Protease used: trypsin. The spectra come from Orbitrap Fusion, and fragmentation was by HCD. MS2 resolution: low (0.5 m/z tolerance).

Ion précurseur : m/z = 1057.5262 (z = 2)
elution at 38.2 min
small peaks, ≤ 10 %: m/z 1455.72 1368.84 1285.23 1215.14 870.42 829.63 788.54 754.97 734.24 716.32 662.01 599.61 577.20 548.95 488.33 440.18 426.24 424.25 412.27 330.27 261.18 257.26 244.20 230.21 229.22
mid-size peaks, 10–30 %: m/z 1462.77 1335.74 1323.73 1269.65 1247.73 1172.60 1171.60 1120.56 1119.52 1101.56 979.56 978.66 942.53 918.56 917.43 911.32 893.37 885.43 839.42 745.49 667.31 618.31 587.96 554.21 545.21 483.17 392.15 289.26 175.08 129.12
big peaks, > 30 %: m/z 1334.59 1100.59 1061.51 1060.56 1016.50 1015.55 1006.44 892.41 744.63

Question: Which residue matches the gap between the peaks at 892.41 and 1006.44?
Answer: The separation is 114.03, consistent with asparagine (N) at residue mass 114.04.

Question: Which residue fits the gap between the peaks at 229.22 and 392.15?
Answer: With a residue mass of 163.06, tyrosine (Y) matches the gap of 162.93.

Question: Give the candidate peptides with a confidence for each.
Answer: {"VEYM(+15.99)LQSQINPQLAGHGGR": 0.99}

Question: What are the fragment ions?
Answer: y1 175.08; b2 229.22; y3 289.26; b3 392.15; y4 426.24; y5 483.17; y6 554.21; y7 667.31; y15²⁺ 788.54; a7 839.42; y9 892.41; y9 M+1 893.37; y10 1006.44; y11 1119.52; y11 M+1 1120.56; y12 1247.73; y13 1334.59; y13 M+1 1335.74; y14 1462.77

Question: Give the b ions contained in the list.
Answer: b2 and b3.

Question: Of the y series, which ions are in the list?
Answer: y1, y3, y4, y5, y6, y7, y9, y10, y11, y12, y13, y14 and y15.